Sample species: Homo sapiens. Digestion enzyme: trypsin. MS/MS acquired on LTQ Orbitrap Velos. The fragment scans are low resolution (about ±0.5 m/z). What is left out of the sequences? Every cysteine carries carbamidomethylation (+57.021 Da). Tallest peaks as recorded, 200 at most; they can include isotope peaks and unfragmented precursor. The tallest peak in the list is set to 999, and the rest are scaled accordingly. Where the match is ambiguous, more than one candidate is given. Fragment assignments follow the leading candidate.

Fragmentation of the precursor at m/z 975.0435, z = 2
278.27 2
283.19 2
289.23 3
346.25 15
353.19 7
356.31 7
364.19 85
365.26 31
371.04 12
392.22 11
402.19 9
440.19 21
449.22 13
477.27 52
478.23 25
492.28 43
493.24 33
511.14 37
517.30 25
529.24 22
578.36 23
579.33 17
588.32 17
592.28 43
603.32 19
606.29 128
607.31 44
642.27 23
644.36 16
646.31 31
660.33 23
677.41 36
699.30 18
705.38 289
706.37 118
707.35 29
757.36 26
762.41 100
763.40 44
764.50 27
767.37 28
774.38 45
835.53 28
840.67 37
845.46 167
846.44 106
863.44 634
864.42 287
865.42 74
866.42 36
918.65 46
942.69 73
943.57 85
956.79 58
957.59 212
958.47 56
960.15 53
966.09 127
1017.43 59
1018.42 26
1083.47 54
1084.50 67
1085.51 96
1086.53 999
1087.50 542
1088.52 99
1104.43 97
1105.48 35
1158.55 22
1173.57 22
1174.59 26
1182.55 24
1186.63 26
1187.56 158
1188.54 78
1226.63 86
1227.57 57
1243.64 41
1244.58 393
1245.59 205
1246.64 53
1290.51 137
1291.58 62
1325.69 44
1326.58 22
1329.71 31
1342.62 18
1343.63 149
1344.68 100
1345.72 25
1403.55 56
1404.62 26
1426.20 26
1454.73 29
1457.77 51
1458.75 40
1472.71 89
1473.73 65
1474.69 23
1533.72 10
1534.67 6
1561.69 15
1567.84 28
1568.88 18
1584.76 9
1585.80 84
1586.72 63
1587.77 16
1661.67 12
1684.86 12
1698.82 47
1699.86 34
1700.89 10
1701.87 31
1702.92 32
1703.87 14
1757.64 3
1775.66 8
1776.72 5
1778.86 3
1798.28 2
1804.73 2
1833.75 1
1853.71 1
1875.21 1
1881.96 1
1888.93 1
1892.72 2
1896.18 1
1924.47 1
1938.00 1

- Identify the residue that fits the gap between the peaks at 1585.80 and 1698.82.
  Here the gap is 113.02, a match for leucine or isoleucine (L/I) with its residue mass of 113.08.

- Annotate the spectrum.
  * 492.28 = y4
* 1086.53 = y10
* 1187.56 = y11 +T
* 1244.58 = y12 +G
* 1343.63 = y13 +V
* 1472.71 = y14 +E
* 1585.80 = y15 +I
* 1698.82 = y16 +I
* 364.19 = b3 +LHI
* 477.27 = b4 +I
* 606.29 = b5 +E
* 705.38 = b6 +V
* 762.41 = b7 +G
* 863.44 = b8 +T
* 1158.55 = b11 +PPT
* 1329.71 = b13 +GN
* 1457.77 = b14 +Q
* 1701.87 = b16 +PF
* 774.38 = y7-NH3
* 1226.63 = y12-H2O
* 1325.69 = y13-H2O
* 1454.73 = y14-H2O
* 1567.84 = y15-H2O
* 845.46 = b8-H2O
* 578.36 = a5
* 677.41 = a6
* 835.53 = a8
* 966.09 = parent-H2O++
* 607.31 = b5 M+1
* 706.37 = b6 M+1
* 763.40 = b7 M+1
* 846.44 = b8-H2O M+1
* 864.42 = b8 M+1
* 1087.50 = y10 M+1
* 1188.54 = y11 M+1
* 1245.59 = y12 M+1
* 1344.68 = y13 M+1
* 1458.75 = b14 M+1
* 1473.73 = y14 M+1
* 1568.88 = y15-H2O M+1
* 1586.72 = y15 M+1
* 1699.86 = y16 M+1
* 1702.92 = b16 M+1

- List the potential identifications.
  LHIIEVGTPPTGNQPFPK[+4.0251]
Confidence: 99%

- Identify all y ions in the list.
  y4, y10, y11, y12, y13, y14, y15 and y16.